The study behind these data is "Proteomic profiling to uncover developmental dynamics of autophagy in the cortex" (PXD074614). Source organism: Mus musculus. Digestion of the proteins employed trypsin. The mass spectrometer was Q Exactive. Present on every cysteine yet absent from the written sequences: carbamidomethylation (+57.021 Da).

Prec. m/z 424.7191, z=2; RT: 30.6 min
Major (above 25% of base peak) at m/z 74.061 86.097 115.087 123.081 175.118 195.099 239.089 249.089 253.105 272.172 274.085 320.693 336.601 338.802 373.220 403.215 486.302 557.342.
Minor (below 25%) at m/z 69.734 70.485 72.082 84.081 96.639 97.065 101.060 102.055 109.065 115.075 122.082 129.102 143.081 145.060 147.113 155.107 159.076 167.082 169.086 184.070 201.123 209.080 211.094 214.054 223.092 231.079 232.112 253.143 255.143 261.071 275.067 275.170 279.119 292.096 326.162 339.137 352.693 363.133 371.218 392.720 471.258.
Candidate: [+43.0058]-TM[+15.9949]AITPR, probability 90%
Elemental formula: C34H61N11O12S
Error: +1.7 ppm
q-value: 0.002
Protein: Cytoplasmic dynein 1 heavy chain 1 (Dync1h1, Q9JHU4)
Neutral mass: 847.424 Da
Peak assignments: y1 (175.118) | y2 (272.172) | y3 (373.220) | y4 (486.302) | y5 (557.342) | y6^2+ (352.693) | b1 (145.060) | b2 (292.096) | b3 (363.133) | y2-17 (255.143) | y6-64^2+ (320.693) | b2-18 (274.085) | precursor-64^2+ (392.720) | Imm-T (74.061) | Imm-L/I (86.097)